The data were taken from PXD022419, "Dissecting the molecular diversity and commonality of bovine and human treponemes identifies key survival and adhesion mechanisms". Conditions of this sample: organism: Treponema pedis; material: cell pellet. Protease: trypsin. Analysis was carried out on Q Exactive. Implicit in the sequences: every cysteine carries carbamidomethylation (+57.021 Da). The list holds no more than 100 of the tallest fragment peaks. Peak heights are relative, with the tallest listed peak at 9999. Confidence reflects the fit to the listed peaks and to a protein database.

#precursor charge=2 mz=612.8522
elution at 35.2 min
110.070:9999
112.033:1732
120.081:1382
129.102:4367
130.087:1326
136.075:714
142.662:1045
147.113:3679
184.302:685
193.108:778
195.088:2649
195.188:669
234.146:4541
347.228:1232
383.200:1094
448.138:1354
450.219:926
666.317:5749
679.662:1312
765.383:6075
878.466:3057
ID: HGQETLVLISK [99%]
Modifications: none
Theoretical neutral mass: 1223.6874 Da
Mass error: +2.0 ppm
Share of listed intensity explained: 81%
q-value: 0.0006
Protein match: Threonine synthase (TPE_0760, S6A352)
Location: 374-384
Neutral mass: 1223.690 Da
Peak identities: imm. H 110.070 | b7 765.383 | b6 666.317 | y2 234.146 | y1-H2O 129.102 | y1 147.113 | b8 878.466 | b2 195.088 | y1-NH3 130.087 | y3 347.228 | b7²⁺ 383.200